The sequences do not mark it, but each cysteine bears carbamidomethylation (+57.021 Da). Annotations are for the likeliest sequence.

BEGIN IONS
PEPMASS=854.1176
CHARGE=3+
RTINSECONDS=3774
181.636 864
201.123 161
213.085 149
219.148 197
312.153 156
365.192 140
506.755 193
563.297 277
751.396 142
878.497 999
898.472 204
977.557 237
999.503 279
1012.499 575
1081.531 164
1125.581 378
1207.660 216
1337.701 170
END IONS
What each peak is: {"878.497": "y8", "977.557": "y9 +V", "1207.660": "y11 +TE", "365.192": "b3 +NHI", "751.396": "b6 +ICL", "898.472": "b7 +F", "1012.499": "b8 +N", "506.755": "b8 2+", "1125.581": "b9 +I", "563.297": "b9 2+", "201.123": "internal SI"}
Putative peptide: NHIICLFNIVETEVPSSILFSK, 0.90
PTMs: only the fixed ones | Formula: C117H186N28O34S | Calculated mass: 2559.3407 Da | Mass error: -3.8 ppm | Matched intensity: 64% | Bond coverage: 8 of 21 | Source protein: Protein EFR3 (EFR3, Q03653) | Position in protein: 432-453

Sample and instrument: The sample comes from Saccharomyces cerevisiae. Sample conditions: strain: BY4741; material: isolated vacuoles; genotype: vps35 deletion; time: stationary phase. Digestion protease: trypsin. Peptides were fragmented with HCD and the spectra were recorded on Orbitrap Eclipse.